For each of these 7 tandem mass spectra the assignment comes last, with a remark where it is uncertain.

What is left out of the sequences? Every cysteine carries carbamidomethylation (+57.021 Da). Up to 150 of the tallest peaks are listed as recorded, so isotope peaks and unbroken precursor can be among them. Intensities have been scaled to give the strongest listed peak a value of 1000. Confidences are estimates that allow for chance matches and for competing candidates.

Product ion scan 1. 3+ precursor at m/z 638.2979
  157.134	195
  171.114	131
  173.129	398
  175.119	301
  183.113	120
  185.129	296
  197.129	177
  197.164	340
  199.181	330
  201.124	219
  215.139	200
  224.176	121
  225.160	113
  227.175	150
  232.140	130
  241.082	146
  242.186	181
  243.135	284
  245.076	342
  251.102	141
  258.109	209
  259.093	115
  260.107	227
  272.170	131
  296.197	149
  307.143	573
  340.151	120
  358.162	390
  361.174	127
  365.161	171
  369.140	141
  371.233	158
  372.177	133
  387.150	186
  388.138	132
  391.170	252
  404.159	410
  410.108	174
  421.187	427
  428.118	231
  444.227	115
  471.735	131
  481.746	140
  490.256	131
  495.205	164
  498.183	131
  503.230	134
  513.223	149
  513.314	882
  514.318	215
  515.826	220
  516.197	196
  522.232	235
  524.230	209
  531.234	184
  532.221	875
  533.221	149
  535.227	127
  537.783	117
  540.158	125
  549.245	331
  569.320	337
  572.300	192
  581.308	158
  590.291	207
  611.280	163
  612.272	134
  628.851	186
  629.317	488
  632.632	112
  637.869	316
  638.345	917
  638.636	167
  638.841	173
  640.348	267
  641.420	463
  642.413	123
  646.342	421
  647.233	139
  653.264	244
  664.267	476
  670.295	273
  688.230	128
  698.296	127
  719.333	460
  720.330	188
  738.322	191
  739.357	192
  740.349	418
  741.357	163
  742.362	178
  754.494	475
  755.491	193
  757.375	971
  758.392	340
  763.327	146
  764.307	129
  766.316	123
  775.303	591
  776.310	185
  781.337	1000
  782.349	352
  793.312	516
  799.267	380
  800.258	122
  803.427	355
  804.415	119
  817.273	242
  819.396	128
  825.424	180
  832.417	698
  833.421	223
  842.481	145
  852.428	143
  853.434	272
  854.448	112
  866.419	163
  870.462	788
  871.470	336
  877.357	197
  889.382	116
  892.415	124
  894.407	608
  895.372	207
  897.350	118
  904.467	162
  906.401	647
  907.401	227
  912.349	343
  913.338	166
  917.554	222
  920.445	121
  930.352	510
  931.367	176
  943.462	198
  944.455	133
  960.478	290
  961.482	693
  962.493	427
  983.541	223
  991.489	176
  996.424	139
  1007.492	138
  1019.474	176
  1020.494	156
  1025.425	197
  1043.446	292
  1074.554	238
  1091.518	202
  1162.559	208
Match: KLEEEQIILEDQNCK plus an aluminium ion in place of three protons (+23.958 Da), site not determined - 90%
Source protein: Myosin-9 (MYH9, P35579) | Observed mass: 1911.872 Da
Peak identities:
224.18,b2-H2O
225.16,b2-NH3
242.19,b2
307.14,y2
340.15,int. LED-H2O
358.16,int. LED
371.23,b3
391.17,b6 2+
404.16,y3-NH3
421.19,y3
524.23,b4
531.23,y4-H2O
532.22,y4-NH3
533.22,y4-NH3 13C
549.25,y4
632.63,parent-NH3 3+
647.23,y5-NH3
653.26,b5
664.27,y5
763.33,b6-H2O
764.31,b6-NH3
775.30,y6-H2O
776.31,y6-H2O 13C
781.34,b6
793.31,y6
866.42,a7
889.38,y7-NH3
894.41,b7
906.40,y7
907.40,y7 13C
1007.49,b8
1019.47,y8

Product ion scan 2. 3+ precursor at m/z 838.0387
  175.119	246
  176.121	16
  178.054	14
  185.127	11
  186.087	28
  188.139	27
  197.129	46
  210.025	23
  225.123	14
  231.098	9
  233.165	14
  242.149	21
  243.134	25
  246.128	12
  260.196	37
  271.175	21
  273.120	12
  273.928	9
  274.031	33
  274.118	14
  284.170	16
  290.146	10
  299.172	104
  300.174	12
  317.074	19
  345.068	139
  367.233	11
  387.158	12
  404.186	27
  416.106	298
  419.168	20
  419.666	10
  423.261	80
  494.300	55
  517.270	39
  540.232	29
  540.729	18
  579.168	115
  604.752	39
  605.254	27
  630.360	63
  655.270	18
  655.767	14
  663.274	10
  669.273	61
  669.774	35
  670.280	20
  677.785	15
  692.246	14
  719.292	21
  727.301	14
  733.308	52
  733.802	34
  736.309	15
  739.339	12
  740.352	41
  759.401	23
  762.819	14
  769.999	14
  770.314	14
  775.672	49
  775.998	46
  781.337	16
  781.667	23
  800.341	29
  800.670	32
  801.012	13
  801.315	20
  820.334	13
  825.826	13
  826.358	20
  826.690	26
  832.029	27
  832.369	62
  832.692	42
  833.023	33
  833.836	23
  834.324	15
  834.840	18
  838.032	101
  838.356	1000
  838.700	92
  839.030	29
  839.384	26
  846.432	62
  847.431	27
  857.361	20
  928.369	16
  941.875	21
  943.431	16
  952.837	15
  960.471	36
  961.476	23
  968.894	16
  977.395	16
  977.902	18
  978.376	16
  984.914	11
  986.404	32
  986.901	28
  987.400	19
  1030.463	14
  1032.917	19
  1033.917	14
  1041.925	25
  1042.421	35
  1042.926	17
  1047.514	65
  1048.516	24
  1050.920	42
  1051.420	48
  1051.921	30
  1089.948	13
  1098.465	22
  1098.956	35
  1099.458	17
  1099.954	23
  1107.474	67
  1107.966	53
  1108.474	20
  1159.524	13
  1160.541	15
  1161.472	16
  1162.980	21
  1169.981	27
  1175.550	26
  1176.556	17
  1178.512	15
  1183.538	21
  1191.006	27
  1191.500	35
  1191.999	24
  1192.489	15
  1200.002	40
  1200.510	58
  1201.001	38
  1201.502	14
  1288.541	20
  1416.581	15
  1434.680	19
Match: LGQLEEELEEEQSNSELLNDR and a calcium ion in place of two protons (+37.947 Da), position not fixed by the fragments - 90%
Source protein: Myosin-14 (MYH14, Q7Z406) | Observed mass: 2511.094 Da
Peak identities:
175.12,y1
176.12,y1 13C
271.18,a3
273.12,y2-NH3
290.15,y2
299.17,b3
300.17,b3 13C
387.16,y3-NH3
404.19,y3
517.27,y4
630.36,y5
727.30,y12-H2O 2+
736.31,y12 2+
759.40,y6
781.34,y19 3+
781.67,y19 3+ 13C
800.34,y20 3+
800.67,y20 3+ 13C
832.03,parent-H2O 3+
832.37,parent-NH3 3+
846.43,y7
847.43,y7 13C
857.36,y14 2+
943.43,y8-NH3
960.47,y8
961.48,y8 13C
977.40,y16-H2O 2+
977.90,y16-H2O 2+ 13C
986.40,y16 2+
986.90,y16 2+ 13C
987.40,y16 2+ 13C2
1030.46,y9-NH3
1041.93,y17-H2O 2+
1042.42,y17-NH3 2+
1042.93,y17-NH3 2+ 13C
1047.51,y9
1048.52,y9 13C
1050.92,y17 2+
1051.42,y17 2+ 13C
1051.92,y17 2+ 13C2
1098.47,y18-H2O 2+
1098.96,y18-NH3 2+
1099.46,y18-NH3 2+ 13C
1099.95,y18-NH3 2+ 13C2
1107.47,y18 2+
1162.98,y19-NH3 2+
1175.55,y10
1176.56,y10 13C
1191.01,y20-H2O 2+
1191.50,y20-H2O 2+ 13C
1192.00,y20-H2O 2+ 13C2
1200.00,y20 2+
1200.51,y20 2+ 13C
1201.00,y20 2+ 13C2
1201.50,y20 2+ 13C3

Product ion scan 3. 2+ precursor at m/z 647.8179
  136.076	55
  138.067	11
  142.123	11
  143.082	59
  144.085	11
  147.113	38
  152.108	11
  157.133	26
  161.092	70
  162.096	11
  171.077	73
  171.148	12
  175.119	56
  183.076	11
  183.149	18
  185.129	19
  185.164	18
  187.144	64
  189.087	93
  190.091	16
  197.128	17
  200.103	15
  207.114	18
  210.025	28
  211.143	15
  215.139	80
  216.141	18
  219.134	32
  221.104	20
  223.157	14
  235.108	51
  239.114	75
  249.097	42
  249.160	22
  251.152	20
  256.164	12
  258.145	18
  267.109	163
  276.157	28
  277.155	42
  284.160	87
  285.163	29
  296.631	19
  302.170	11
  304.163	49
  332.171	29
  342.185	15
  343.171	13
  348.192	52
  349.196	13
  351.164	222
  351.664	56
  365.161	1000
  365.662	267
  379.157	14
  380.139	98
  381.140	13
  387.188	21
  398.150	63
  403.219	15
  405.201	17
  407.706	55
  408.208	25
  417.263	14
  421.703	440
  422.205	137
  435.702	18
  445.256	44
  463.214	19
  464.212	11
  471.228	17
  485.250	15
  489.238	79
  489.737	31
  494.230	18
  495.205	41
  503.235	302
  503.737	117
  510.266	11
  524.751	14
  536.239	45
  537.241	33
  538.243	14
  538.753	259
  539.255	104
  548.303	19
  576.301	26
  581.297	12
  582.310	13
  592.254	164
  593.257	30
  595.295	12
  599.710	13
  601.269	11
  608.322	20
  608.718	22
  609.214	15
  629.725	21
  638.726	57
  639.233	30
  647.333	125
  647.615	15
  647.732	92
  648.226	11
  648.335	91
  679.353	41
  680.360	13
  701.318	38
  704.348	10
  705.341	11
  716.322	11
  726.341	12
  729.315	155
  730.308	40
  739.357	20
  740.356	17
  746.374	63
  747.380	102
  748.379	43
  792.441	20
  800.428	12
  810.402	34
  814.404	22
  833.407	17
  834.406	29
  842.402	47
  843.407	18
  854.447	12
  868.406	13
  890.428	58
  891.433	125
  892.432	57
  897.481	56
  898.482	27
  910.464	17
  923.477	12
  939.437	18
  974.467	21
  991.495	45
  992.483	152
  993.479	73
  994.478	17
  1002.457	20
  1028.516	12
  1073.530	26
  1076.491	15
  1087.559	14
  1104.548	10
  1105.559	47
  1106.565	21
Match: HEMPPHIYAIS - 99%
Theoretical neutral mass: 1293.6176 Da | Matched intensity: 55% | Source protein: Myosin-10 (MYH10, P35580) | Observed mass: 1293.621 Da | Specificity: one end was not made by the enzyme
Peak identities:
136.08,Imm-Y
157.13,int. AI-CO
185.13,int. AI
207.11,int. YA-CO
219.13,y2
223.16,int. HI-CO
235.11,int. YA
239.11,a2
249.10,b2-H2O
249.16,int. IY-CO
251.15,int. HI
267.11,b2
277.16,int. IY
296.63,b5 2+
332.17,int. PPH
348.19,int. IYA
349.20,int. IYA 13C
365.16,b6 2+
365.66,b6 2+ 13C
380.14,b3-H2O
381.14,b3-H2O 13C
398.15,b3
421.70,b7 2+
422.21,b7 2+ 13C
445.26,int. PPHI
463.21,int. MPPH
485.25,int. HIYA
494.23,b8-H2O 2+
495.21,b4
503.24,b8 2+
503.74,b8 2+ 13C
538.75,b9 2+
539.26,b9 2+ 13C
548.30,y5-H2O
592.25,b5
593.26,b5 13C
595.30,b10 2+
608.32,int. PPHIY
679.35,int. PPHIYA
680.36,int. PPHIYA 13C
701.32,a6
729.32,b6
800.43,y7
814.40,a7
842.40,b7
843.41,b7 13C
897.48,y8
898.48,y8 13C
1028.52,y9
1076.49,b9

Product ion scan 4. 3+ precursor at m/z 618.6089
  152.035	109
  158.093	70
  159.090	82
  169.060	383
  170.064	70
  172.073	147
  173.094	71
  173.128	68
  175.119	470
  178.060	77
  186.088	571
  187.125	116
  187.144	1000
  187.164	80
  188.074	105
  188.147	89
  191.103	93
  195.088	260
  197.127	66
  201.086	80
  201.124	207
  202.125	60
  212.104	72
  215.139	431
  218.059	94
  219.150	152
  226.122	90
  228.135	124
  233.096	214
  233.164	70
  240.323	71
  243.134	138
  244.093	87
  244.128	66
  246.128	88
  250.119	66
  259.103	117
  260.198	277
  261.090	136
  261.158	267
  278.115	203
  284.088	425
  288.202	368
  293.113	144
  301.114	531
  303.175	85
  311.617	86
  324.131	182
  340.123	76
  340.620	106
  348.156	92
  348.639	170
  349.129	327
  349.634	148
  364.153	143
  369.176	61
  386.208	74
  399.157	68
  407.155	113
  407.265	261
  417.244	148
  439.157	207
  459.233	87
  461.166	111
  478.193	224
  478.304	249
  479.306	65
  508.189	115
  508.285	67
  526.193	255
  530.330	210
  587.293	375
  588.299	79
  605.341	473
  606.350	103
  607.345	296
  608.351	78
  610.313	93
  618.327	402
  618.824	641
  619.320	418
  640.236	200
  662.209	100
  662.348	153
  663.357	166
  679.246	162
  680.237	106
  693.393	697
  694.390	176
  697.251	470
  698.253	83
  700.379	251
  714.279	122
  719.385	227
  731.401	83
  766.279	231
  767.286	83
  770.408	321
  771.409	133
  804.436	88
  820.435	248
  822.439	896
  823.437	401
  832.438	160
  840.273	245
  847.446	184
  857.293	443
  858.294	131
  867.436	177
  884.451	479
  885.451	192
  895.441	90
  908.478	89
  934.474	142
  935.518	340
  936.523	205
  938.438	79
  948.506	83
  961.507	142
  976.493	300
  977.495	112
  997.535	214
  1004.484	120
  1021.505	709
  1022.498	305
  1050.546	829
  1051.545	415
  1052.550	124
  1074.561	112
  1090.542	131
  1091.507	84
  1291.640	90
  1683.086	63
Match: GHEDSNGCINYEAFLK - 99%
Theoretical neutral mass: 1852.8050 Da | Matched intensity: 24% | Source protein: Myosin light chain 6B (MYL6B, P14649) | Observed mass: 1852.805 Da | Specificity: one end was not made by the enzyme
Peak identities:
195.09,b2
259.10,int. SNG
260.20,y2
311.62,b6-H2O 2+
324.13,b3
340.12,b7-H2O 2+
340.62,b7-NH3 2+
348.16,int. EAF
349.13,b7 2+
349.63,b7 2+ 13C
364.15,int. YEA
407.16,int. NYE
407.27,y3
439.16,b4
478.19,int. NYEA
478.30,y4
479.31,y4 13C
526.19,b5
607.35,y5
608.35,y5 13C
640.24,b6
679.25,b7-H2O
680.24,b7-NH3
697.25,b7
698.25,b7 13C
770.41,y6
771.41,y6 13C
857.29,b8
858.29,b8 13C
867.44,y7-NH3
884.45,y7
885.45,y7 13C
997.54,y8

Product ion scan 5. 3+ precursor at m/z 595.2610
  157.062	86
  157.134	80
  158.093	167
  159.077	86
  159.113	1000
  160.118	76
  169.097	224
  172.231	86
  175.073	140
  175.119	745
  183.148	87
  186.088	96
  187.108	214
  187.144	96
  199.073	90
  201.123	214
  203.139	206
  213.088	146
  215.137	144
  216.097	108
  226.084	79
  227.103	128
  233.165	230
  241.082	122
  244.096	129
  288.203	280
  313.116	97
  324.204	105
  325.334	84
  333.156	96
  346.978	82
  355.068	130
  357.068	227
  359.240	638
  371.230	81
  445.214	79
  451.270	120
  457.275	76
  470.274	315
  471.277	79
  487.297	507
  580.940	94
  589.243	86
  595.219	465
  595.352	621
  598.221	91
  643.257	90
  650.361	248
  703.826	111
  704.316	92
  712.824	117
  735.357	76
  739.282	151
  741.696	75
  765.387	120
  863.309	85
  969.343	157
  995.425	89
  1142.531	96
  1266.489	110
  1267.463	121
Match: SSASAPDVDDPEAFPALA + an aluminium ion in place of three protons (+23.958 Da) (site open) - 40%
Observed mass: 1782.761 Da
Peak identities:
157.06,b2-H2O
175.07,b2
203.14,y2
371.23,y4
739.28,b8
969.34,b10
1266.49,b13

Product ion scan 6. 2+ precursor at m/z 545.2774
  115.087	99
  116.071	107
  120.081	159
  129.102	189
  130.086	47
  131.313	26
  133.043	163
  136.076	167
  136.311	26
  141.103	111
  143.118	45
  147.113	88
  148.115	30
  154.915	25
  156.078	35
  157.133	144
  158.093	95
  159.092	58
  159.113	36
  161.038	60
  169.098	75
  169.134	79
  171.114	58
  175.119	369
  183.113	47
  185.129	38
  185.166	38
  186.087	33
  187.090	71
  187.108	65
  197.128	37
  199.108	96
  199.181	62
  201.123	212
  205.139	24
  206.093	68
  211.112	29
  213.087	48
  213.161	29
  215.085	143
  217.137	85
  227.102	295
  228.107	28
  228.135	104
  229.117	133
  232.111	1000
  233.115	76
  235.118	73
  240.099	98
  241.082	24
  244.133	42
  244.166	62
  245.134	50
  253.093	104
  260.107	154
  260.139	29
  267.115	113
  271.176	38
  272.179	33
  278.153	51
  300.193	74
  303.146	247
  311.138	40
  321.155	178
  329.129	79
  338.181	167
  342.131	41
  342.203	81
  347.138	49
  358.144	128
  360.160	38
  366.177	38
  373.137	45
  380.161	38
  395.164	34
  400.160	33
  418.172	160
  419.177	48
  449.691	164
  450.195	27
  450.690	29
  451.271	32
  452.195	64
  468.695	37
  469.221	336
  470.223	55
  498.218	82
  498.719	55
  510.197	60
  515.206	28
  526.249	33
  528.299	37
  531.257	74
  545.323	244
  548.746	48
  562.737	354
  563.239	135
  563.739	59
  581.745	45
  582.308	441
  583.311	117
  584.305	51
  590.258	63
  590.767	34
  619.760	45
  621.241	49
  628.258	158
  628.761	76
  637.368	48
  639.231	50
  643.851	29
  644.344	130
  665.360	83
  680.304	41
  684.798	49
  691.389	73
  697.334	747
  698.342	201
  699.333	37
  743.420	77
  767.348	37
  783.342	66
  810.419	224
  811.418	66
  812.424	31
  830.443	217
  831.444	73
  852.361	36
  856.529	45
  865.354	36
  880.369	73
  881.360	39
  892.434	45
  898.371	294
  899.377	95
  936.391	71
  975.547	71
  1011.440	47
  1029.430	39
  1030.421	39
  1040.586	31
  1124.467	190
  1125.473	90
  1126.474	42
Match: CVSVLIDHF - 85%
Theoretical neutral mass: 1088.5325 Da | Matched intensity: 21% | Source protein: Tight junction protein 1 (TJP1, Q07157) | Observed mass: 1088.540 Da | Specificity: one end was not made by the enzyme
Peak identities:
120.08,Imm-F
133.04,a1
232.11,a2
233.12,a2 13C
260.11,b2
300.19,int. SVL
303.15,y2
329.13,b3-H2O
342.20,int. LID
347.14,b3
366.18,int. IDH
400.16,y3-H2O
418.17,y3
419.18,y3 13C
531.26,y4
644.34,y5
743.42,y6
830.44,y7
831.44,y7 13C

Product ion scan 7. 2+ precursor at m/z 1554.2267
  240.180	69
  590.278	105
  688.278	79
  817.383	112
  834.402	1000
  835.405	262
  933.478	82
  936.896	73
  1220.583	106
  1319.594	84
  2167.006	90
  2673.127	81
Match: FANTMEFVEDYLNNVVSEAVPFANEEK isolated at M+1 - 55%
Observed mass: 3106.439 Da (M+1 peak)
Peak identities:
590.28,y5
817.38,y7-NH3
834.40,y7
835.41,y7 13C
933.48,y8
1220.58,y11
2167.01,y19

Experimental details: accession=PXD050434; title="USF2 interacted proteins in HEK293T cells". Species of origin: Homo sapiens. Recorded for this sample: strain: HEK293T; material: cells; genotype: overexpression of GFP-USF2; treatment: GFP-Trap pull-down (bait GFP-USF2); extract: GFP-Trap eluate. enzyme=trypsin. Run on Orbitrap Exploris 240, fragmented with HCD.